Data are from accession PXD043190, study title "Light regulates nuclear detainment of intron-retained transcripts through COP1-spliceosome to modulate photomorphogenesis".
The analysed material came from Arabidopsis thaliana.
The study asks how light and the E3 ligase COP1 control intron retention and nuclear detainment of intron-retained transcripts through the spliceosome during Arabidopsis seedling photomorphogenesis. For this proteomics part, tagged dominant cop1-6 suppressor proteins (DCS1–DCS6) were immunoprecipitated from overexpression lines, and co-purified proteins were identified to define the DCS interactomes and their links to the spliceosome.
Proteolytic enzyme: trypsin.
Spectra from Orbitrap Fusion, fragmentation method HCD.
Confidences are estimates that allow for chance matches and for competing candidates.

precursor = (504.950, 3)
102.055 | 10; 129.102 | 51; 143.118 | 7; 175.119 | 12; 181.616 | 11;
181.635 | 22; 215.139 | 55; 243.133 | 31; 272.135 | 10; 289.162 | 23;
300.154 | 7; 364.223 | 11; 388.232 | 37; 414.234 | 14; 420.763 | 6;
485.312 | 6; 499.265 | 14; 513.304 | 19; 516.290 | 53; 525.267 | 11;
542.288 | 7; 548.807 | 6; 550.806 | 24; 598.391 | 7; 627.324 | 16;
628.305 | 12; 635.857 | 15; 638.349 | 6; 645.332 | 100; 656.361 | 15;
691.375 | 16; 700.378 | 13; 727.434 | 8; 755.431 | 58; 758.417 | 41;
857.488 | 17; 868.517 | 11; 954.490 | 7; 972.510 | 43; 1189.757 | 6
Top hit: LEGLKDVIEQVNR
Confidence: 99%
PTMs: none | Calculated mass: 1511.8308 Da | Cleavages seen: 12 of 12
Assigned peaks:
645.332: y5
755.431: b7
215.139: a2
516.290: y4
972.510: y8
758.417: y6
388.232: y3
243.133: b2
550.806: y9(2+)
289.162: y2
857.488: y7
691.375: y12-18(2+)
627.324: y5-18
635.857: y11(2+)
656.361: b6
414.234: internal-GLKD
499.265: y4-17
700.378: y12(2+)
175.119: y1
628.305: y5-17
868.517: b8
272.135: y2-17
102.055: E immonium
727.434: a7
300.154: b3
954.490: y8-18
542.288: y9-17(2+)
638.349: b6-18